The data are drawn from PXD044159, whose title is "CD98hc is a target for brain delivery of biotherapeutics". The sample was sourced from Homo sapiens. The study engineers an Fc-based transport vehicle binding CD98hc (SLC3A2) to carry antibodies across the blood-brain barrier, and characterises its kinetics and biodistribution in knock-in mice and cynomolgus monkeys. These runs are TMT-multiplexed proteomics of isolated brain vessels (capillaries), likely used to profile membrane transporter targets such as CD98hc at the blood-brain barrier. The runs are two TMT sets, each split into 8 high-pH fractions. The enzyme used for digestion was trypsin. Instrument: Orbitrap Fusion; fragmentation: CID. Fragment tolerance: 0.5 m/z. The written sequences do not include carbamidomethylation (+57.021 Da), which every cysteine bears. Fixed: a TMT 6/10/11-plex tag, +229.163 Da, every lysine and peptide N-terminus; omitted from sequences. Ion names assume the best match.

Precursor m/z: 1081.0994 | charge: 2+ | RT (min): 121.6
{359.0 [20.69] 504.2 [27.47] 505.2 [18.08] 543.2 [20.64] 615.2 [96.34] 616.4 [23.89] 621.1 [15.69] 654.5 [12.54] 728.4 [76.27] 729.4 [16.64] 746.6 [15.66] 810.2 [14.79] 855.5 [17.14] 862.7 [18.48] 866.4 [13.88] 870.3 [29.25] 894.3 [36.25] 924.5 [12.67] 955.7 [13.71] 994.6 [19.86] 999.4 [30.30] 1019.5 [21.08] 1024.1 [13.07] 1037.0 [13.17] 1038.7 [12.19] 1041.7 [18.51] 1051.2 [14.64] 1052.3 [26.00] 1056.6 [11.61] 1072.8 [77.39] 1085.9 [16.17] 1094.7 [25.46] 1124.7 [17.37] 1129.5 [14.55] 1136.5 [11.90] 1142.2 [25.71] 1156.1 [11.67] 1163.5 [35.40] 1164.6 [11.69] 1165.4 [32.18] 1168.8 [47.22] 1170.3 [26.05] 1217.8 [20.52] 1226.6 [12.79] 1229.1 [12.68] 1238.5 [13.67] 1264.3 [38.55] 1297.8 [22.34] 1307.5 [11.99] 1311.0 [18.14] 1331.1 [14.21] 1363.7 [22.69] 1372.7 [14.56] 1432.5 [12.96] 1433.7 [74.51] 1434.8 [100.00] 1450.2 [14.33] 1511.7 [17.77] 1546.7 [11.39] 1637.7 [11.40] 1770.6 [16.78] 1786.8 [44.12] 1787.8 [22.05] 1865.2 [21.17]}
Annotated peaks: [(504.2, "y2 +QK"), (994.6, "y6"), (1433.7, "y10"), (1546.7, "y11 +L"), (359.0, "b1 +E"), (615.2, "b3 +QQ"), (728.4, "b4 +L"), (924.5, "b6 +PV"), (1072.8, "precursor-NH3^2"), (616.4, "b3 isotope"), (729.4, "b4 isotope")]
First choice: EQQLPVNEETLFQK
ID confidence: high, 99%
Modifications: only the fixed ones
Matched intensity: 29%
Cleavages seen: 6 of 13
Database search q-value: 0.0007
Source protein: Pogo transposable element with ZNF domain (POGZ, Q7Z3K3)
Position in protein: 1040-1053
Observed mass: 2160.184 Da